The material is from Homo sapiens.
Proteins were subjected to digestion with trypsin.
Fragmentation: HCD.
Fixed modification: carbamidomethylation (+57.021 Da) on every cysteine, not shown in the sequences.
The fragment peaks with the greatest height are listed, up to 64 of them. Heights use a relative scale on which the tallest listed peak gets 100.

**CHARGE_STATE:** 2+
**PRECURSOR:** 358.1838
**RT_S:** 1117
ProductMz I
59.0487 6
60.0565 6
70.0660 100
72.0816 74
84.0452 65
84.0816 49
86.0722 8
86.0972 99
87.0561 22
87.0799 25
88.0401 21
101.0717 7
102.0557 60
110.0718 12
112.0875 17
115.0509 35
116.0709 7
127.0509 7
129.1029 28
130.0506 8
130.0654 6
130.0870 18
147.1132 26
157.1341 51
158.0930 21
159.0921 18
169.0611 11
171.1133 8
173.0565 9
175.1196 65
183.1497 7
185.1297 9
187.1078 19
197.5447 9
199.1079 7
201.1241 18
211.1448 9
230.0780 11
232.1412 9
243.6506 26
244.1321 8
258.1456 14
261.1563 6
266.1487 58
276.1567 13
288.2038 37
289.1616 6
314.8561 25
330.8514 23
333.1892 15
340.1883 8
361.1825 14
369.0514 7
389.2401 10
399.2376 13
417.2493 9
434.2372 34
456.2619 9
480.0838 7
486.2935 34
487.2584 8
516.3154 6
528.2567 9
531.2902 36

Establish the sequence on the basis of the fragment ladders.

Precursor (2+) at m/z 358.1838: neutral mass 714.353 Da.

The y series is read from the C-terminus and starts from water plus a proton (19.018):
y1 147.1132: +128.0954 = K
y2 276.1567: +129.0435 = E
y3 389.2401: +113.0834 = L/I
y4 486.2935: +97.0534 = P
From the last y ion up to MH+: 229.07 = a gap (could be D + N, in either order)

b ladder from the N-terminus, baseline proton = 1.007:
b 115.0509: +114.0436 = perhaps N, or G + G
b 230.0780: +115.0271 = D

Result: [gap 114.0436]DPLEK, incomplete where a mass is shown. L stands for leucine or isoleucine, which have the same mass.

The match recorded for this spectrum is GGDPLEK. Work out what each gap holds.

The gap of 114.0436 is GG, calculated 114.043.
The peptide's calculated mass is 714.355 Da.

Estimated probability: 98%
Fragment annotation: 70.0660: imm. P; 84.0452: imm. E-H2O; 84.0816: imm. K-NH3; 86.0972: imm. L/I; 87.0561: a2; 88.0401: imm. D; 102.0557: imm. E; 115.0509: b2; 129.1029: y1-H2O; 130.0870: y1-NH3; 147.1132: y1; 230.0780: b3; 243.6506: y4++; 258.1456: y2-H2O; 276.1567: y2; 340.1883: internal PLE; 389.2401: y3; 486.2935: y4